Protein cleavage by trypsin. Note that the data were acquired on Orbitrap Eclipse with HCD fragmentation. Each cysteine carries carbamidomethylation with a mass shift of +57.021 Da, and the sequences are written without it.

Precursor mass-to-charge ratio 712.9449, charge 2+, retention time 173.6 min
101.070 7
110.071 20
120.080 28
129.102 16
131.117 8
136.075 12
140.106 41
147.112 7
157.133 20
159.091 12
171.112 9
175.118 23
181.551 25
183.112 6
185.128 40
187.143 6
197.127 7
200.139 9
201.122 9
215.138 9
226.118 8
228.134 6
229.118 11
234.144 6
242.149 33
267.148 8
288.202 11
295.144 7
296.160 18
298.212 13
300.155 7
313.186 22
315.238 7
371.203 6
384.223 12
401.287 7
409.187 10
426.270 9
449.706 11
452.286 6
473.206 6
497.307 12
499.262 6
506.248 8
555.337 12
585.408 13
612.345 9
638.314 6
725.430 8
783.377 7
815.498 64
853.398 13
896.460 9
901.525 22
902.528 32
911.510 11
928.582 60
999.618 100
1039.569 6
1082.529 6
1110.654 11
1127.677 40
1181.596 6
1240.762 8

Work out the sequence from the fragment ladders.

The precursor at m/z 712.9449, charge 2+, has a neutral mass of 1423.875 Da.

y-ion ladder, read starting at the C-terminus, from H2O plus a proton (19.018):
y1 175.118: +156.100 = R
y2 288.202: +113.084 = L/I
y3 401.287: +113.085 = L/I
y ion 585.408: +184.121 = a gap that may be A + L/I (this step gives no order)
y ion 815.498: +230.090 = a gap that may be E + T, or M + V (this step gives no order)
y ion 928.582: +113.084 = L/I
y ion 999.618: +71.036 = A
y ion 1127.677: +128.059 = Q
y ion 1240.762: +113.085 = L/I
Whole peptide (MH+) minus the last y ion: 184.12 = a gap that may be A + L/I (this step gives no order)

The b series goes from the N-terminus, and its starting value is a proton (1.007):
b2 185.128: +184.121 = a gap that may be A + L/I (this step gives no order)
b3 298.212: +113.084 = L/I
b4 426.270: +128.058 = Q
b5 497.307: +71.037 = A

So far the sequence reads [184.121]LQAL[230.090][184.121]LLR, with masses in place of the unread parts. Each L may be isoleucine.

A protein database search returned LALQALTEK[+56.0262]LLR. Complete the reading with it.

LA weighs 184.121, for the gap of 184.121.
TE weighs 230.090, for the gap of 230.090.
K[+56.0262] weighs 184.121, for the gap of 184.121.
Total: 1423.876 Da calculated, 1423.875 Da from the precursor.

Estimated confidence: 90%
Ion assignments: 101.070 immonium Q; 157.133 a2; 175.118 y1; 185.128 b2; 187.143 int LT-CO; 197.127 int LT-H2O; 215.138 int LT; 242.149 int LQ; 288.202 y2; 298.212 b3; 313.186 int ALQ; 384.223 int ALQA; 401.287 y3; 426.270 b4; 497.307 b5; 555.337 y9-H2O++; 585.408 y4; 815.498 y6; 928.582 y7; 999.618 y8; 1110.654 y9-NH3; 1127.677 y9; 1240.762 y10